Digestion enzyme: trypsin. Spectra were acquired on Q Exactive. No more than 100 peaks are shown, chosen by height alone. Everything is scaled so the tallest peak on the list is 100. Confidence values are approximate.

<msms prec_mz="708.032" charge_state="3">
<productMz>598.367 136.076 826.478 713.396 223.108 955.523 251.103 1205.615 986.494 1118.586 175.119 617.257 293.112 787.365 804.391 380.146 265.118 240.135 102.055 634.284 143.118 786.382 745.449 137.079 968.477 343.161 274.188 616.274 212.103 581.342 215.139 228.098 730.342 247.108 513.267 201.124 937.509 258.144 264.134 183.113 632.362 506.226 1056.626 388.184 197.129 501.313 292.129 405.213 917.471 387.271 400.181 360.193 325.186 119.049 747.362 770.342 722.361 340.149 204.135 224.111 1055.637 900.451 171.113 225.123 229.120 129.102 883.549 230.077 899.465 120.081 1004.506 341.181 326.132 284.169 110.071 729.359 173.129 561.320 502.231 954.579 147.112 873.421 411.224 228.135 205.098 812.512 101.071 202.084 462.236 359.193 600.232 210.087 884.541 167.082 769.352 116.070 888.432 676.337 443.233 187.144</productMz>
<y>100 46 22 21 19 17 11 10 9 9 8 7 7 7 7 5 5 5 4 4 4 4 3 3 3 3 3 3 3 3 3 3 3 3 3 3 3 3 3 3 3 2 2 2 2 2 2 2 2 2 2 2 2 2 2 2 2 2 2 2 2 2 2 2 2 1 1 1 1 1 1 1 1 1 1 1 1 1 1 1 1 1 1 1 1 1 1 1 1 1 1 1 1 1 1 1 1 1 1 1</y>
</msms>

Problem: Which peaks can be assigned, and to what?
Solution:
175.12 y1
274.19 y2
387.27 y3
501.31 y4
598.37 y5
713.40 y6
826.48 y7
955.52 y8
1118.59 y9
1205.62 y10
292.13 b2
405.21 b3
634.28 b5
747.36 b6
804.39 b7
917.47 b8
1004.51 b9
581.34 y5-NH3
937.51 y8-H2O
388.18 b3-NH3
502.23 b4-NH3
616.27 b5-H2O
617.26 b5-NH3
729.36 b6-H2O
730.34 b6-NH3
786.38 b7-H2O
787.37 b7-NH3
899.47 b8-H2O
900.45 b8-NH3
986.49 b9-H2O
101.07 a1
264.13 a2
143.12 int. LG-CO
171.11 int. LG
173.13 int. IS-CO
183.11 int. IS-H2O
201.12 int. IS
202.08 int. ND-CO
212.10 int. PN
223.11 int. SY-CO
228.14 int. LN
229.12 int. DL
230.08 int. ND
240.14 int. GIS-H2O
251.10 int. SY
258.14 int. GIS
265.12 int. YE-CO
293.11 int. YE
325.19 int. PNL
343.16 int. LND
380.15 int. SYE
400.18 int. NDLG
506.23 int. YLND
102.06 Imm-E
136.08 Imm-Y
137.08 Imm-Y isotope
224.11 int. SY-CO isotope

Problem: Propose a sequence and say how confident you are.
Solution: QYLNDLGISYEIDPNLVR - 99%

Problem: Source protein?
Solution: Histidine--tRNA ligase (hisS, O32039), residues 241 to 258.